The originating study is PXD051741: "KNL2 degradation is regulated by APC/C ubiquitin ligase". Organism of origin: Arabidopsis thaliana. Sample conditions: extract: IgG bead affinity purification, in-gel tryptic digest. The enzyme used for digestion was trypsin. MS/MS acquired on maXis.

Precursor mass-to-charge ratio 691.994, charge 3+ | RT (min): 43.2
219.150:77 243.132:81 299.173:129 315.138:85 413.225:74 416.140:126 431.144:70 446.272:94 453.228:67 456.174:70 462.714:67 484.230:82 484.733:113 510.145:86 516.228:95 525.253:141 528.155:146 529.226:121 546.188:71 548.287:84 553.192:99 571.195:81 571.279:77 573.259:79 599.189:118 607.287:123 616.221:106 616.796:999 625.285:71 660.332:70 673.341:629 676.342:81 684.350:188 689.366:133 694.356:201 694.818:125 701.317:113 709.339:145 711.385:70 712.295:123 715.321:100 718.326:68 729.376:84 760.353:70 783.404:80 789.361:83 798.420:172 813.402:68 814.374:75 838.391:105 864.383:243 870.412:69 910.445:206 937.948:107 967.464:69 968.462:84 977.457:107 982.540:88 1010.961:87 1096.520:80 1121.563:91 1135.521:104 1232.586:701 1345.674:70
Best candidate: AEDDNAIIPSALYQC[+57.0215]HTR
Confidence: 99%
Mods: carbamidomethylation on C15
Matched intensity: 46%
Backbone bonds with an ion: 10 of 17
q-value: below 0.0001
Precursor neutral mass: 2072.960 Da
Marked peaks:
- 299.17: int NAI
- 413.23: y3
- 416.14: int DDNA
- 431.14: b4
- 528.16: b5-NH3
- 573.26: y4
- 599.19: b6-NH3
- 616.22: b6
- 616.80: y10++
- 660.33: int PSALYQ
- 673.34: y11++
- 701.32: y5
- 813.40: y14-H2O++
- 864.38: y6
- 977.46: y7
- 1135.52: y9
- 1232.59: y10
- 1345.67: y11